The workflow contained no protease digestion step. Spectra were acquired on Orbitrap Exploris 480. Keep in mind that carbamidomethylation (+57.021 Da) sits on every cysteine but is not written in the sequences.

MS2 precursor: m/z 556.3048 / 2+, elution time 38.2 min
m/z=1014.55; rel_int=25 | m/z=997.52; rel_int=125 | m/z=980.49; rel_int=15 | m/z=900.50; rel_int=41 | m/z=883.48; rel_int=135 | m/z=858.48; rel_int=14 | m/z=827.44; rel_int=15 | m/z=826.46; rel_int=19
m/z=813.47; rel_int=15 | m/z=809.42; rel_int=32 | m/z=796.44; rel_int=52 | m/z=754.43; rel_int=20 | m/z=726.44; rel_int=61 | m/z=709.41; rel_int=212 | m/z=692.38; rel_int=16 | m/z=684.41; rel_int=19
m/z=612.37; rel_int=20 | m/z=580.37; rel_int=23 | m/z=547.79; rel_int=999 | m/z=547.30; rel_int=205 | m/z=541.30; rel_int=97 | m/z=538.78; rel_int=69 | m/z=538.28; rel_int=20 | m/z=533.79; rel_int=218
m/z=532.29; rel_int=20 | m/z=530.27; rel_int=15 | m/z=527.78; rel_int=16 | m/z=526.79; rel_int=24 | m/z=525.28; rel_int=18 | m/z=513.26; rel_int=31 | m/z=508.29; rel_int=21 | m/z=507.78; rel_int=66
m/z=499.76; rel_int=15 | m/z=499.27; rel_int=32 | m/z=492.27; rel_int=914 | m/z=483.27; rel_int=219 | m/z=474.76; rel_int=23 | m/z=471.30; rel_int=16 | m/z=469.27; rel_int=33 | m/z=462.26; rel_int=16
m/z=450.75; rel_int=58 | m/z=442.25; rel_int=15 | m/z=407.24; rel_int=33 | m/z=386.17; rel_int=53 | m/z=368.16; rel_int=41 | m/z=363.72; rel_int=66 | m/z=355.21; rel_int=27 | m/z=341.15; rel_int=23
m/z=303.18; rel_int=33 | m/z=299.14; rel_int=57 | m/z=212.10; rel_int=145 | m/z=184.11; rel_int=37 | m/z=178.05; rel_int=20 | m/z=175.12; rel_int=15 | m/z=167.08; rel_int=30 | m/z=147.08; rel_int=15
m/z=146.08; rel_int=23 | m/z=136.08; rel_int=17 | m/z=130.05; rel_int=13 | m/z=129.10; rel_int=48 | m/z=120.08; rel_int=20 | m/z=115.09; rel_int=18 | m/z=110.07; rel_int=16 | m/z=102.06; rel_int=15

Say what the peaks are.
147.08 (y1 +Q), 303.18 (y2 +R), 726.44 (y6), 363.72 (y6++), 813.47 (y7 +S), 407.24 (y7++), 900.50 (y8 +S), 450.75 (y8++), 1014.55 (y9 +N), 507.78 (y9++), 212.10 (b2 +PN), 299.14 (b3 +S), 386.17 (b4 +S), 809.42 (b8), 483.27 (b9++ +R), 130.05 (y1-NH3), 442.25 (y3-NH3), 612.37 (y5-NH3), 709.41 (y6-NH3), 355.21 (y6-NH3++), 796.44 (y7-NH3), 883.48 (y8-NH3), 997.52 (y9-NH3), 499.27 (y9-NH3++), 368.16 (b4-H2O), 474.76 (b9-NH3++), 184.11 (a2), 547.30 (p-H2O++), 547.79 (p-NH3++), 580.37 (internal PGLRR)

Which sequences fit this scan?
PNSSPGLRRQ [near certain]